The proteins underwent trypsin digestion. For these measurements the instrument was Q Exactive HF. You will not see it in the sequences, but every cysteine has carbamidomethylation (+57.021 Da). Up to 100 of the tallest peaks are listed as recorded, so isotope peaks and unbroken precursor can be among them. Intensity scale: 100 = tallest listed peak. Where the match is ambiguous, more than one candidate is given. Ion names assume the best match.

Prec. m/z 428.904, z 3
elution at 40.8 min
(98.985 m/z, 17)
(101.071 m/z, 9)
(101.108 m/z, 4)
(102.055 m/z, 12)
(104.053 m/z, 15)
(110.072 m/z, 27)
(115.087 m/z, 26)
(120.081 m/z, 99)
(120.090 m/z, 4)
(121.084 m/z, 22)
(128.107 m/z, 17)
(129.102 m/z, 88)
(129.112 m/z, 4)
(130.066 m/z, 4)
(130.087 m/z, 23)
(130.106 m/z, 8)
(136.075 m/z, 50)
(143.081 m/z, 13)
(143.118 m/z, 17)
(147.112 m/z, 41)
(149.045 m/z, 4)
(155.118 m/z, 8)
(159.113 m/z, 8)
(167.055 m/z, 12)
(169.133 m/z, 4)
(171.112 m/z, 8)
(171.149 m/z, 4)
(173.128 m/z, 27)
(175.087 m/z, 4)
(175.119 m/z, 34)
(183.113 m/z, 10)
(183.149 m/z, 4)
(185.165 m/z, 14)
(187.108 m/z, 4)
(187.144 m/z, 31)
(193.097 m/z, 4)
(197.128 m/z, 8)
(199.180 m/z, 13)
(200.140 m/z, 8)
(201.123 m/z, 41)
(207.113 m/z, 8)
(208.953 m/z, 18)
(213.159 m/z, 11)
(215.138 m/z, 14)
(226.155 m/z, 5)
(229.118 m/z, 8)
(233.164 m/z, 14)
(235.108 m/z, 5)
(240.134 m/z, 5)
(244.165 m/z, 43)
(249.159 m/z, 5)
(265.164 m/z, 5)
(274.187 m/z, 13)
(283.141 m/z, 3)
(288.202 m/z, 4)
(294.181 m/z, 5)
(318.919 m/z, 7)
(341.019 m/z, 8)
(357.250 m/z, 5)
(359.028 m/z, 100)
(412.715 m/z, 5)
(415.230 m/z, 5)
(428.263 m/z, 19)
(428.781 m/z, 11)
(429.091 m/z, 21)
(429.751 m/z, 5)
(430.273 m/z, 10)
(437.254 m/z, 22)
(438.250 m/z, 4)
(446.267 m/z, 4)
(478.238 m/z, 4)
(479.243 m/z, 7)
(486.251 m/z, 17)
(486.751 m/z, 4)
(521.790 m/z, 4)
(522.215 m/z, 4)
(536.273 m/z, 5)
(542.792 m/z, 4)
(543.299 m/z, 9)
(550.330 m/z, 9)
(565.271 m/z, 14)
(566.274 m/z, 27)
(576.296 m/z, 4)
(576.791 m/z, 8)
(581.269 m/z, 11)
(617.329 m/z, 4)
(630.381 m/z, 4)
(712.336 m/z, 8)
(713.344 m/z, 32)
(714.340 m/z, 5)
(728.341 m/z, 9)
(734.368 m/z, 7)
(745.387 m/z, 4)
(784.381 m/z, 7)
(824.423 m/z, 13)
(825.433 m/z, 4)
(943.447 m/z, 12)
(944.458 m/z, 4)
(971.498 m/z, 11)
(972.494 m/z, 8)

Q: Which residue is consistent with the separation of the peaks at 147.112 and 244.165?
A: Between the peaks lies a gap of 97.053, matching proline (P), for which the residue mass is 97.053.

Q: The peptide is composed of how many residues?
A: Peptide length = 12 residues.

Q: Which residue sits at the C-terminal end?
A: It is lysine (K).

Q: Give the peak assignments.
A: 147.112 (y1 +K), 244.165 (y2 +P), 187.108 (y3(2+) +E), 824.423 (y8), 412.715 (y8(2+)), 971.498 (y9 +F), 486.251 (y9(2+)), 542.792 (y10(2+) +L), 201.123 (b2 +VT), 129.102 (y1-H2O), 130.087 (y1-NH3), 226.155 (y2-H2O), 183.113 (b2-H2O), 173.128 (a2), 101.108 (Imm-K), 102.055 (Imm-E), 110.072 (Imm-H), 120.081 (Imm-F), 121.084 (Imm-F 13C), 486.751 (y9(2+) 13C), 825.433 (y8 13C), 972.494 (y9 13C)

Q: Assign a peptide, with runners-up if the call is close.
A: VTLFSGHVAEPK
Match probability: 0.99
Next best: -

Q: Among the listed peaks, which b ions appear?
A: b2.

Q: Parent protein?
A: Serpin domain-containing protein (A0A7M7H6Y7), residues 369 to 380.